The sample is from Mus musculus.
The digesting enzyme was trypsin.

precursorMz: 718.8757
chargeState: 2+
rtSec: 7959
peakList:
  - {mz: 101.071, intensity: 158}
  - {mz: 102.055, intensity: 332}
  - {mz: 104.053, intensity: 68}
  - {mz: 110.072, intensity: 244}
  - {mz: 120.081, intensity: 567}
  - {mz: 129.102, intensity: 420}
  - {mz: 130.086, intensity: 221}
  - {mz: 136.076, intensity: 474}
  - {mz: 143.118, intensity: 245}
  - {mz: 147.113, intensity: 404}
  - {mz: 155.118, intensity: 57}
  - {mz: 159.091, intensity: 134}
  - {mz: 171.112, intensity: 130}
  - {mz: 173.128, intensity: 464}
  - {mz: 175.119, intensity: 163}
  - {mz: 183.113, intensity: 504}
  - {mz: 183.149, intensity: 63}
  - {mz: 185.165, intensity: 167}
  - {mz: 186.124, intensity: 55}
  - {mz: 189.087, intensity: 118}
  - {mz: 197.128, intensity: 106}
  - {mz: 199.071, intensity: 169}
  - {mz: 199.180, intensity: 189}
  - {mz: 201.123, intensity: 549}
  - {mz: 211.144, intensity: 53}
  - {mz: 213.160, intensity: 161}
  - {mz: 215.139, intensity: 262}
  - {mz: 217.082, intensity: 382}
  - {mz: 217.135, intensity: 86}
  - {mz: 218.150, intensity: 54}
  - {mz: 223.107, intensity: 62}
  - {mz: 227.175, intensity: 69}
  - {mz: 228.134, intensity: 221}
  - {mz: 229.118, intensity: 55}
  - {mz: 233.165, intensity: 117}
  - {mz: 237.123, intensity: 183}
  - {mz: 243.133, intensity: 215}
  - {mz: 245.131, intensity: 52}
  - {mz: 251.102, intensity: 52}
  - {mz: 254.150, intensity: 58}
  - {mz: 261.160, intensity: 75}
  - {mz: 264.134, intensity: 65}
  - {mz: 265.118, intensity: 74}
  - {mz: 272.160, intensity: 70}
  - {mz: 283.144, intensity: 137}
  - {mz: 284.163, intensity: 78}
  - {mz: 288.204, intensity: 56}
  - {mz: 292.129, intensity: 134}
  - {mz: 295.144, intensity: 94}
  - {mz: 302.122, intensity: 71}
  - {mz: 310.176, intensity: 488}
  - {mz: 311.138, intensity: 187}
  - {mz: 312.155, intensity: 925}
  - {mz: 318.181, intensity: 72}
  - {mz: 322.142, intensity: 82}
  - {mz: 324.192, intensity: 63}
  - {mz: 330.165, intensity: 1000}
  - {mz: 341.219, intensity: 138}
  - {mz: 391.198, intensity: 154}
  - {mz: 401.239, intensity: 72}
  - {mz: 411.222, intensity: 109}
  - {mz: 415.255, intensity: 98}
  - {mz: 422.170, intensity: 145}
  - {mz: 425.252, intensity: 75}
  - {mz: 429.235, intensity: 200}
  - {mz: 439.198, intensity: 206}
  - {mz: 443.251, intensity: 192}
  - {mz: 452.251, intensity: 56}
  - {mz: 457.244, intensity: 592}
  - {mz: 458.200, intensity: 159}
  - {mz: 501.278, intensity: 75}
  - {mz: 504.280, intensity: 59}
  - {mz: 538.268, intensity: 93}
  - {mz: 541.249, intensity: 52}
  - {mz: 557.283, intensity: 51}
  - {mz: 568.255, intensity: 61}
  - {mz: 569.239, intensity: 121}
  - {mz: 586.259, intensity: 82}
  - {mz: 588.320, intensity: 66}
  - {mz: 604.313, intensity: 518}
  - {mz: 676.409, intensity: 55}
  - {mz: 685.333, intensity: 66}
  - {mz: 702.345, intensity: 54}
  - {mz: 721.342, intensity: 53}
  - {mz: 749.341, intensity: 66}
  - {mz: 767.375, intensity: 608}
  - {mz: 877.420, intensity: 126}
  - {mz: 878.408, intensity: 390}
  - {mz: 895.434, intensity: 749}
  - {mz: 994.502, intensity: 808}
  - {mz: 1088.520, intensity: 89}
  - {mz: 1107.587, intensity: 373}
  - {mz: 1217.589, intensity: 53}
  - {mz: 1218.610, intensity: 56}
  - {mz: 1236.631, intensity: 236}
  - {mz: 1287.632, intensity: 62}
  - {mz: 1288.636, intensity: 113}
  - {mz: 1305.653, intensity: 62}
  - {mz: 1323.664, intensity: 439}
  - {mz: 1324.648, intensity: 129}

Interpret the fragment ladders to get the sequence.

Precursor m/z 718.8757, charge 2+, neutral mass 1435.737 Da.

y series, C-terminal residue first, counted from water plus a proton (19.018):
y1 147.113: +128.095 = K
y2 310.176: +163.063 = Y
y3 457.244: +147.068 = F
y4 604.313: +147.069 = F
y5 767.375: +163.062 = Y
y6 895.434: +128.059 = Q
y7 994.502: +99.068 = V
y8 1107.587: +113.085 = L/I
y9 1236.631: +129.044 = E
y10 1323.664: +87.033 = S
Remainder from the last y ion to MH+: 113.08 = L/I

Here is the b series, read from the N-terminus and starting from a proton (1.007):
b2 201.123: +200.116 = possibly L/I + S, or T + V
b3 330.165: +129.042 = E
b4 443.251: +113.086 = L/I

Answer: the peptide is ISELVQYFFYK, with calculated mass 1435.739 Da. Telling L from I takes more than these masses.

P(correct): 0.99
Ion assignments:
101.07  imm Q
102.06  imm E
120.08  imm F
129.10  y1-H2O
130.09  y1-NH3
136.08  imm Y
147.11  y1
173.13  a2
183.11  b2-H2O
185.17  internal-LV-CO
189.09  internal-SE-CO
199.07  internal-SE-H2O
201.12  b2
213.16  internal-LV
215.14  internal-EL-CO
217.08  internal-SE
228.13  internal-VQ
243.13  internal-EL
264.13  internal-QY-CO
283.14  internal-YF-CO
292.13  internal-QY
295.14  internal-FF
310.18  y2
311.14  internal-YF
312.16  b3-H2O
330.17  b3
341.22  internal-LVQ
391.20  internal-VQY
415.26  a4
429.24  internal-SELV
439.20  internal-QYF
443.25  b4
457.24  y3
504.28  internal-LVQY
538.27  internal-VQYF
604.31  y4
767.38  y5
878.41  y6-NH3
895.43  y6
994.50  y7
1107.59  y8
1218.61  y9-H2O
1236.63  y9
1305.65  y10-H2O
1323.66  y10